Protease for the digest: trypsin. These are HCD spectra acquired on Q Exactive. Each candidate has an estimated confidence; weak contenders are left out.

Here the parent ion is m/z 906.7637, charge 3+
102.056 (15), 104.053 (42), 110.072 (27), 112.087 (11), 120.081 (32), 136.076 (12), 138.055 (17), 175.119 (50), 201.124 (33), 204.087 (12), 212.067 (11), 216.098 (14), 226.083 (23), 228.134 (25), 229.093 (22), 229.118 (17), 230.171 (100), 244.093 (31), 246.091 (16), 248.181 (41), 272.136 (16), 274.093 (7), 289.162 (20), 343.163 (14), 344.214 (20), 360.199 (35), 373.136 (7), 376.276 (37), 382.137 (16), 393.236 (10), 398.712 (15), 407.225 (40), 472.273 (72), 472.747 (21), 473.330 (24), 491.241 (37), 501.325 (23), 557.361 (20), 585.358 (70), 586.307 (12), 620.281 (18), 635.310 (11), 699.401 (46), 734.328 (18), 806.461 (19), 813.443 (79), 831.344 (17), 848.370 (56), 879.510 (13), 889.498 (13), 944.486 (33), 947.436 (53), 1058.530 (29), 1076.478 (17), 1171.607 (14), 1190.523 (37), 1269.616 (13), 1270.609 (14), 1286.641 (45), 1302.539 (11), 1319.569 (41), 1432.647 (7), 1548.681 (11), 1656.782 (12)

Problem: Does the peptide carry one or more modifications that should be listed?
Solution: Yes. To report: a TMT 6/10/11-plex tag on the N-terminus.

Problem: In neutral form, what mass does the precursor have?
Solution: First m/z − 1.00728, then × 3: 2717.269 Da.

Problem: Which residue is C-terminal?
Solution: R, that is, arginine.

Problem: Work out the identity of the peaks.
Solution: 230.171 whole tag | 813.443 b5 | 472.273 b2 | 585.358 b3 | 848.370 y7 | 947.436 y8 | 175.119 y1 | 699.401 b4 | 1286.641 b9 | 104.053 M immonium | 1319.569 y11 | 1190.523 y10 | 491.241 y4 | 360.199 y3 | 944.486 b6 | 201.124 internal LD-CO | 244.093 internal EN | 1058.530 b7 | 228.134 internal IN | 226.083 internal EN-H2O | 229.093 internal NN | 344.214 b1 | 289.162 y2 | 557.361 a3 | 620.281 y5 | 734.328 y6 | 831.344 y7-NH3 | 1076.478 y9 | 229.118 internal LD | 246.091 internal NM | 272.136 y2-NH3 | 102.056 E immonium | 343.163 internal NLD | 1171.607 b8 | 1270.609 b9-NH3 13C | 216.098 internal EN-CO | 1269.616 b9-NH3 | 1302.539 y11-NH3 | 112.087 R-NH3 immonium | 373.136 internal ENE | 1432.647 y12

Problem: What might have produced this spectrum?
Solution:
#1 [+229.1629]-NQINNMNLDIENEVNNEMANR, probability 0.99